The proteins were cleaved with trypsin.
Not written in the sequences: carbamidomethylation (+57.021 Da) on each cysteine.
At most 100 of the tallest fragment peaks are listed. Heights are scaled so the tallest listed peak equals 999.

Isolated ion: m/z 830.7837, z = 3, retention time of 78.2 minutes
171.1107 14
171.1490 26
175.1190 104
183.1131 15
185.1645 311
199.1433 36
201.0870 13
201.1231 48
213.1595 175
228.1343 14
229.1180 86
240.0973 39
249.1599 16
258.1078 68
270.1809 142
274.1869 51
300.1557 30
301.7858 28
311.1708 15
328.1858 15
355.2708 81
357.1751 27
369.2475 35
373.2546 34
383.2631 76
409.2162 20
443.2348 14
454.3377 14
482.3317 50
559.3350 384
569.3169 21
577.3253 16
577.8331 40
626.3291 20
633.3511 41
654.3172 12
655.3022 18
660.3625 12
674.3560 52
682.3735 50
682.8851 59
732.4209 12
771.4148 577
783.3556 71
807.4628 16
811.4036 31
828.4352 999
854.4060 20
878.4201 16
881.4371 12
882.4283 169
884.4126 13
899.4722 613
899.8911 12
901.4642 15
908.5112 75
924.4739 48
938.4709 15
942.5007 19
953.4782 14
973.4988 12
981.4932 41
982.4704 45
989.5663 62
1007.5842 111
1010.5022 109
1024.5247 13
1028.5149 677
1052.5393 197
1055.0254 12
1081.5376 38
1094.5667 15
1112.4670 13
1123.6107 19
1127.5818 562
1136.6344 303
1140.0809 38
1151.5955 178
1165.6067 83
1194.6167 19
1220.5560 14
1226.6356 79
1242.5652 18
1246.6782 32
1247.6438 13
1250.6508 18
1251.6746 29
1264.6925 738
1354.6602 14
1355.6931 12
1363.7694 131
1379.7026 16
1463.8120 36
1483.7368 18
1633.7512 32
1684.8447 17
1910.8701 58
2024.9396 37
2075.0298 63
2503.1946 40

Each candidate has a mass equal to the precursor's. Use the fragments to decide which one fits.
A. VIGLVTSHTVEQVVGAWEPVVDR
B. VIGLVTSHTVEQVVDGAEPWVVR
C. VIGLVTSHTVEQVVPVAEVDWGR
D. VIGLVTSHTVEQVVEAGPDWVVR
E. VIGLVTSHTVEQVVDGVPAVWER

D; VIGLVTSHTVEQVVEAGPDWVVR. Series b and y, matched ions: 16 for A, 19 for B, 16 for C, 23 for D and 16 for E.

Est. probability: 99%
Annotated peaks:
m/z 828.4352: y7
m/z 1264.6925: b12
m/z 1028.5149: y9
m/z 899.4722: y8
m/z 771.4148: y6
m/z 1127.5818: y10
m/z 559.3350: y4
m/z 185.1645: a2
m/z 1136.6344: b11
m/z 213.1595: b2
m/z 270.1809: b3
m/z 1363.7694: b13
m/z 1007.5842: b10
m/z 1010.5022: y9-H2O
m/z 175.1190: y1
m/z 229.1180: int. VE
m/z 355.2708: a4
m/z 1226.6356: y11
m/z 383.2631: b4
m/z 908.5112: b9
m/z 258.1078: int. EQ
m/z 989.5663: b10-H2O
m/z 674.3560: y5
m/z 274.1869: y2
m/z 482.3317: b5
m/z 682.3735: b13++
m/z 201.1231: int. VT
m/z 240.0973: int. EQ-H2O
m/z 199.1433: int. VV
m/z 373.2546: y3
m/z 1246.6782: b12-H2O
m/z 811.4036: y7-NH3
m/z 300.1557: int. VEA
m/z 357.1751: int. VEQ
m/z 171.1490: int. VV-CO
m/z 1483.7368: y13
m/z 807.4628: b8
m/z 183.1131: int. VT-H2O
m/z 328.1858: int. VVE
m/z 171.1107: int. IG
m/z 454.3377: a5
m/z 228.1343: int. QV
m/z 201.0870: int. EA
m/z 1247.6438: b12-NH3